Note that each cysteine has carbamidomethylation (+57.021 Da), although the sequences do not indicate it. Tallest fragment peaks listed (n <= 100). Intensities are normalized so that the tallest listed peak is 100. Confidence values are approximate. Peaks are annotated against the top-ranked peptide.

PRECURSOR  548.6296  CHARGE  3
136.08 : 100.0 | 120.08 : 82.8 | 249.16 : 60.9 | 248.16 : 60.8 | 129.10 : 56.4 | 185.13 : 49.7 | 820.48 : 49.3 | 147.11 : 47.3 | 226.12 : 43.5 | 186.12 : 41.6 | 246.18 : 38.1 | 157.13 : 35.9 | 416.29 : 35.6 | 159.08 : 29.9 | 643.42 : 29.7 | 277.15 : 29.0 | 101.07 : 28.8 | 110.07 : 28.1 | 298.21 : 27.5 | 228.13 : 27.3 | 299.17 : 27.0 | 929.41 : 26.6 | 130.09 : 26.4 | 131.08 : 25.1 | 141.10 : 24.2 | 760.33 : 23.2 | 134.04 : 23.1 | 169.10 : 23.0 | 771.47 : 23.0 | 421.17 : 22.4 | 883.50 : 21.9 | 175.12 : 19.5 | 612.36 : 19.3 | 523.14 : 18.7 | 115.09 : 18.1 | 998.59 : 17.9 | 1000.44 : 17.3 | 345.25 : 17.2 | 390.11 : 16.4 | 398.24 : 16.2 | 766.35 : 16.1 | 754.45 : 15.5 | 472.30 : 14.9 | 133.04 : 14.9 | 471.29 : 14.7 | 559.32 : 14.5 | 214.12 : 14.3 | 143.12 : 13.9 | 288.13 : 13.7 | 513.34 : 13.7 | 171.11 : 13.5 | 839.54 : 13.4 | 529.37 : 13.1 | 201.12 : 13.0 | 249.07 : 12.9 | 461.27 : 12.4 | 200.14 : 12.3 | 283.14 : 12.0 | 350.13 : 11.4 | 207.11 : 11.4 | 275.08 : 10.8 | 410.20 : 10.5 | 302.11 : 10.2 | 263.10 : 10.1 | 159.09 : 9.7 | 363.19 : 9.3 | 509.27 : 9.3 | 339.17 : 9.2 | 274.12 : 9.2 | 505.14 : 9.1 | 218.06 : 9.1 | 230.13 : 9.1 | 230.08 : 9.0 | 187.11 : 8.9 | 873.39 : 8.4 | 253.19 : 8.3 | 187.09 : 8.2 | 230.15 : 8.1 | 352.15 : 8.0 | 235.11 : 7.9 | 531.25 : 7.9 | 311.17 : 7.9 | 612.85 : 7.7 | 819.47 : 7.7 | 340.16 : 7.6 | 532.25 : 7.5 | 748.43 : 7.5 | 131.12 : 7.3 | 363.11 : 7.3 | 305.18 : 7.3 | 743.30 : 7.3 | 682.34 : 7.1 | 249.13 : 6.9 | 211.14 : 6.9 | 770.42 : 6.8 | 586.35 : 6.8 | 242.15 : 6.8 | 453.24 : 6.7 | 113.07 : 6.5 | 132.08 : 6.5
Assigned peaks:
y(1): 147.11
y(2): 246.18
y(3): 345.25
y(4): 416.29
y(5): 529.37
y(6): 643.42
y(7): 771.47
y(9)^2: 471.29
y(10): 998.59
y(12)^2: 612.36
b(2): 159.08
b(4): 421.17
b(8): 760.33
b(9): 873.39
y(1)-H2O: 129.10
y(1)-NH3: 130.09
y(7)-NH3: 754.45
b(3)-H2O: 288.13
b(8)-NH3: 743.30
a(2): 131.08
int GGL: 228.13
int PQG: 283.14
int GLQ: 299.17
int PQGG: 340.16
int SFD: 350.13
int NIAV: 398.24
int PQGGL: 453.24
imm Q: 101.07
imm F: 120.08
Match: ASFDPQGGLQNIAVVK, probability 0.99
Mods: none
Chemical formula: C73H118N20O23
Calculated monoisotopic mass: 1642.8679 Da
Precursor error: -0.5 ppm
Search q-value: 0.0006
From protein: H-2 class II histocompatibility antigen, A-B alpha chain (H2-Aa, P14434)
Residues: 79-94
Protein's organism: Mus musculus
Order taken from the database: A1-S2, F3-D4, P5-Q6

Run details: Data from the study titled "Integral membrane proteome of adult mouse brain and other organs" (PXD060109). Derived from Mus musculus. Experimental condition: genotype: wild type; material: spleen; extract: integral membrane fraction (carbonate-extracted); time: adult. Enzyme: trypsin.